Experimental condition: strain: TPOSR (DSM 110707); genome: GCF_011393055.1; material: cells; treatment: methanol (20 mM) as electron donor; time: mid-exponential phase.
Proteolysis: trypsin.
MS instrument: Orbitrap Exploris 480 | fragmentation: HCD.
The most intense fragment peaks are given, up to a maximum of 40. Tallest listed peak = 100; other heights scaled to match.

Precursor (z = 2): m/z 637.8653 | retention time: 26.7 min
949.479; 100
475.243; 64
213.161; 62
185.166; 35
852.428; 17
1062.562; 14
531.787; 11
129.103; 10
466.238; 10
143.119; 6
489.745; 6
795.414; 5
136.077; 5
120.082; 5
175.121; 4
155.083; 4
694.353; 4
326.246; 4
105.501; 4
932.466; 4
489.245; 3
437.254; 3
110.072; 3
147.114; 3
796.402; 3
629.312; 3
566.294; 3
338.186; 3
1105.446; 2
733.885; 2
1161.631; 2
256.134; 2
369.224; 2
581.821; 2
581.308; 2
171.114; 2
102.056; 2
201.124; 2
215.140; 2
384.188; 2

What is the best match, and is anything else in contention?
IVIPGTQEVYR
Chance of being right: 0.99

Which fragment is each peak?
{"949.479": "y8", "475.243": "y8²⁺", "213.161": "b2", "185.166": "a2", "852.428": "y7", "1062.562": "y9", "531.787": "y9²⁺", "466.238": "y8-H2O²⁺", "795.414": "y6", "136.077": "immonium Y", "175.121": "y1", "155.083": "PG internal", "694.353": "y5", "326.246": "b3", "932.466": "y8-NH3", "437.254": "y3", "566.294": "y4", "338.186": "y2", "1161.631": "y10", "102.056": "immonium E", "384.188": "PGTQ internal"}

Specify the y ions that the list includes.
y1, y2, y3, y4, y5, y6, y7, y8, y9 and y10.

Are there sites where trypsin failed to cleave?
No missed sites.

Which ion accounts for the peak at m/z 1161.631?
You are looking at y10 at m/z 1161.631, which corresponds to the last 10 residues (VIPGTQEVYR), charge 1+.

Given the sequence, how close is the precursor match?
By calculation the m/z is 637.8588, which means an error of +10.2 ppm.